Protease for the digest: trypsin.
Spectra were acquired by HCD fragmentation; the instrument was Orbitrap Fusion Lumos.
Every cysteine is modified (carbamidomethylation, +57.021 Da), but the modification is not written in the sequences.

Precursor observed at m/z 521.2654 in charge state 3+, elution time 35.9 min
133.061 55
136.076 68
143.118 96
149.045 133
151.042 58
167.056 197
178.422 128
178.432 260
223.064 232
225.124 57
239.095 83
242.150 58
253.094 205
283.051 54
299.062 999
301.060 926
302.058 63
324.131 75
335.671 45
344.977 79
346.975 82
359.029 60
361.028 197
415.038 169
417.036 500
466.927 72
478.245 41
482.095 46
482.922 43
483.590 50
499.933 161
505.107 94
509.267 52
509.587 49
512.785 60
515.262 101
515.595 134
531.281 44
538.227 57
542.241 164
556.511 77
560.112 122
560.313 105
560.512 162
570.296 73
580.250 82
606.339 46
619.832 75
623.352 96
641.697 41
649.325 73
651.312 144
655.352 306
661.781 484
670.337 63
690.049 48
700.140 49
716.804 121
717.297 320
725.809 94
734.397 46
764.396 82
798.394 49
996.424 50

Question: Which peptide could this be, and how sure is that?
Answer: DHAVDLIQKGYM[+15.9949]R
Assignment confidence: 99%

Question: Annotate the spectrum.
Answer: 542.24 y4, 670.34 y5, 335.67 y5 2+, 798.39 y6, 512.79 y8 2+, 570.30 y9 2+, 619.83 y10 2+, 655.35 y11 2+, 482.92 y12 3+, 253.09 b2, 324.13 b3, 538.23 b5, 651.31 b6, 764.40 b7, 478.25 y4-CH4SO, 606.34 y5-CH4SO, 734.40 y6-CH4SO, 623.35 y11-CH4SO 2+, 499.93 precursor-CH4SO 3+, 515.26 precursor-H2O 3+, 515.60 precursor-NH3 3+, 136.08 imm Y